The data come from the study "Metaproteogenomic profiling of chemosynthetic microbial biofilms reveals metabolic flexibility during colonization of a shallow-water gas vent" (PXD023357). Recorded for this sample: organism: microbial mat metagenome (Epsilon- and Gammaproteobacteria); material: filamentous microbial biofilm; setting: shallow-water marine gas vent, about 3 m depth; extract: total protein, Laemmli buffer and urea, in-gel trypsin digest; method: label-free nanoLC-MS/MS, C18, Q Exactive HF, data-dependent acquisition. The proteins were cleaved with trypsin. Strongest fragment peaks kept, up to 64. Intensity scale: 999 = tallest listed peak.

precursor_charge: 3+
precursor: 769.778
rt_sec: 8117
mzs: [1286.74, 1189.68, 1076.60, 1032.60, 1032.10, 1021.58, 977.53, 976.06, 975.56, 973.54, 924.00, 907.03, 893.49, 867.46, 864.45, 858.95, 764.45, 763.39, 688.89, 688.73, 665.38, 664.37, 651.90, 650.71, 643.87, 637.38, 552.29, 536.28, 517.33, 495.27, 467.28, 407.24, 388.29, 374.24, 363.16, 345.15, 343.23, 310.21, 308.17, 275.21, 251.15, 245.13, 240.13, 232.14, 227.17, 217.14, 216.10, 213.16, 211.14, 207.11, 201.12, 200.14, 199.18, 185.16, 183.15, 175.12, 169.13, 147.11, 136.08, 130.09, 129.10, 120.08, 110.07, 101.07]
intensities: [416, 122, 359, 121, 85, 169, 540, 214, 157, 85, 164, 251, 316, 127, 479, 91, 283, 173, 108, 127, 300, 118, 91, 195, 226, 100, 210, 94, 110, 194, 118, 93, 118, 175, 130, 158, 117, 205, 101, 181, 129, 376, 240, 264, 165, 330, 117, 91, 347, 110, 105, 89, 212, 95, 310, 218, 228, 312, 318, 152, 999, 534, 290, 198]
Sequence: LMIHGLVEKPIVLTMDELKK - 0.99
Mods: none; Molecular formula: C105H183N25O28S2; Intensity explained: 68%; Observed mass: 2306.312 Da
Peaks accounted for:
110.07,imm. H
129.10,y(1)-H2O
130.09,y(1)-NH3
147.11,y(1)
183.15,internal PI-CO
185.16,internal LV-CO
211.14,internal PI
213.16,internal LV
217.14,a(2)
245.13,b(2)
251.15,internal IH
275.21,y(2)
308.17,y(5)-NH3(2+)
310.21,internal PIV
388.29,y(3)
407.24,internal HGLV
467.28,a(4)
495.27,b(4)
517.33,y(4)
552.29,b(5)
637.38,a(6)
643.87,y(11)(2+)
650.71,y(17)(3+)
665.38,b(6)
763.39,y(6)
764.45,b(7)
864.45,y(7)
893.49,b(8)
907.03,y(16)(2+)
975.56,y(17)(2+)
976.06,y(17)(2+) 13C
977.53,y(8)
1021.58,b(9)
1032.10,y(18)(2+)
1032.60,y(18)(2+) 13C
1076.60,y(9)
1189.68,y(10)
1286.74,y(11)